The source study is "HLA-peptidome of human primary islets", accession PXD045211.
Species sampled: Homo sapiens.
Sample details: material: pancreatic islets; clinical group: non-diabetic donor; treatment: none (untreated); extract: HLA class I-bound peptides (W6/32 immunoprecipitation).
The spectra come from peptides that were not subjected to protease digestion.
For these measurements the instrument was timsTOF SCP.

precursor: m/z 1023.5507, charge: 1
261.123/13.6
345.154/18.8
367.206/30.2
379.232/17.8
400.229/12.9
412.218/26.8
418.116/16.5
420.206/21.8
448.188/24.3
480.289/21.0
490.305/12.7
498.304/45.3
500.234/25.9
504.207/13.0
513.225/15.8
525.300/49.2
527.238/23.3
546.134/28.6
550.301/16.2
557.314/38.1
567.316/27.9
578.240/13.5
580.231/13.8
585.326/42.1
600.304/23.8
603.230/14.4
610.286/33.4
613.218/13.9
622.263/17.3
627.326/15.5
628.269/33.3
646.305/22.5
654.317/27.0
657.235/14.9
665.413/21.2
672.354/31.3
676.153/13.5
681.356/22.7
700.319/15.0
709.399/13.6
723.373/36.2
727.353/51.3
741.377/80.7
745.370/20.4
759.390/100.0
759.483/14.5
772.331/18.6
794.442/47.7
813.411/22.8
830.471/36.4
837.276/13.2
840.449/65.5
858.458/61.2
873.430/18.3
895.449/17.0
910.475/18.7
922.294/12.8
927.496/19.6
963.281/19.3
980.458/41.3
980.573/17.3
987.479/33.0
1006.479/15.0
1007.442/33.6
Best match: LPLSSSSSVF (confidence 99%)
Modified residues: none | Formula: C46H74N10O16 | Calculated mass: 1022.5284 Da | Explained intensity: 33% | Bonds covered: 8 of 9 | Protein: Dual E2 ubiquitin-conjugating enzyme/E3 ubiquitin-protein ligase BIRC6 (BIRC6, Q9NR09) | Position in protein: 4589-4598 | Protein's organism: Homo sapiens | Residues whose order the peaks leave open: none
Fragment assignments:
y7: 700.32
y8 +L: 813.41
y9 +P: 910.48
b5: 498.30
b6 +S: 585.33
b7 +S: 672.35
b8 +S: 759.39
b9 +V: 858.46
b5-H2O: 480.29
b6-H2O: 567.32
b8-H2O: 741.38
b9-H2O: 840.45
a9: 830.47